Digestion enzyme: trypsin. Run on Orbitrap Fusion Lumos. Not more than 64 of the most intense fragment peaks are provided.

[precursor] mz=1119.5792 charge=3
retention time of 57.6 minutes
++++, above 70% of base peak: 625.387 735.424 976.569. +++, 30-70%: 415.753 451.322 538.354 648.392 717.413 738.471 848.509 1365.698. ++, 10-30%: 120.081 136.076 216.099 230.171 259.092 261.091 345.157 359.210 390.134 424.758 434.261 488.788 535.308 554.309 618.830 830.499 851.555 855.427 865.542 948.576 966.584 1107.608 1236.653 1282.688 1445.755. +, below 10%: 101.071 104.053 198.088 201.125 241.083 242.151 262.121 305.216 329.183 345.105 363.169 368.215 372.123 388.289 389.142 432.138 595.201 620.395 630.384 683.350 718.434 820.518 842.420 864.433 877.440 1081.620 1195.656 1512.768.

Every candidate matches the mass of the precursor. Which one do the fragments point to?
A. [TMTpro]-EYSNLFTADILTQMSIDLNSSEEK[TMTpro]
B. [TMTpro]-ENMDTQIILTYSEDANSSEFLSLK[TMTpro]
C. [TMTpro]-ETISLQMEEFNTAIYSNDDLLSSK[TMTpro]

C - [TMTpro]-ETISLQMEEFNTAIYSNDDLLSSK[TMTpro].

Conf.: near certain, 99%
Assigned peaks: imm. Q (101.071), imm. M (104.053), imm. F (120.081), imm. Y (136.076), NT-H2O internal (198.088), IS internal (201.125), NT internal (216.099), EE-H2O internal (241.083), LQ internal (242.151), EE internal (259.092), ME internal (261.091), FN internal (262.121), whole tag (305.216), SLQ internal (329.183), NDD internal (345.105), FNT-H2O internal (345.157), FNT internal (363.169), MEE-H2O internal (372.123), MEE internal (390.134), SNDD internal (432.138), b1 (434.261), y1 (451.322), b2 (535.308), y2 (538.354), a3 (620.395), y3 (625.387), b3-H2O (630.384), b3 (648.392), b4-H2O (717.413), b4 (735.424), y4 (738.471), a5 (820.518), b5-H2O (830.499), b5 (848.509), y5 (851.555), y6-H2O (948.576), y6 (966.584), b6 (976.569), y7 (1081.620), b7 (1107.608), y8 (1195.656), b8 (1236.653), y9 (1282.688), b9 (1365.698), y10 (1445.755), b10 (1512.768)